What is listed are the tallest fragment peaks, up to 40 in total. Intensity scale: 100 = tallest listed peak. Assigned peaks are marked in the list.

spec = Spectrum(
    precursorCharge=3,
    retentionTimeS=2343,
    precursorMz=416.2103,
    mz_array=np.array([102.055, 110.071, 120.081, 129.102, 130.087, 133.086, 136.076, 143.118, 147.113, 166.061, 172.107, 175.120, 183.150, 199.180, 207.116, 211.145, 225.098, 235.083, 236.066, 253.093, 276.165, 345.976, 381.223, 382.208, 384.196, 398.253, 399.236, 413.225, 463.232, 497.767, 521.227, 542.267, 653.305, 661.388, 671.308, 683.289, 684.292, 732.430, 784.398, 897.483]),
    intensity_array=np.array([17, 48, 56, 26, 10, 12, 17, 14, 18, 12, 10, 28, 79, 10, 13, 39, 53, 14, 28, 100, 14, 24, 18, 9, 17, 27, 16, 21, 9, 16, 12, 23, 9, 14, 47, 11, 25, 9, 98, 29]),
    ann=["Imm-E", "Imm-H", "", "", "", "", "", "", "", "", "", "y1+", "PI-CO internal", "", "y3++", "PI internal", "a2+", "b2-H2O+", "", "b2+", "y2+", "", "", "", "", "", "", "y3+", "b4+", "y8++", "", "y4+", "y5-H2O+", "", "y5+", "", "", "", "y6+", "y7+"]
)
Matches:
1. DHPIIEEHTR (0.99)
Mods: none
Elemental formula: C53H83N17O18
Calculated monoisotopic mass: 1245.6102 Da
Matched intensity: 62%
Protein match: Cytochrome oxidase assembly protein SHY1 (SHY1, P53266)
Position in protein: 257-266
Protein's organism: Saccharomyces cerevisiae
Observed mass: 1245.609 Da
Residues the ladder does not order: D1-H2

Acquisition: Species: Saccharomyces cerevisiae. Mitochondria solubilised in digitonin for blue-native PAGE slices, or in Laemmli buffer for SDS-PAGE sections; in-gel tryptic digestion; nano-LC C18 reversed phase; Orbitrap Exploris 480, positive mode, data-dependent HCD MS/MS, label-free. Sample conditions: material: mitochondria. Peptides were produced with trypsin as the protease. The peptides were measured on Orbitrap Exploris 480.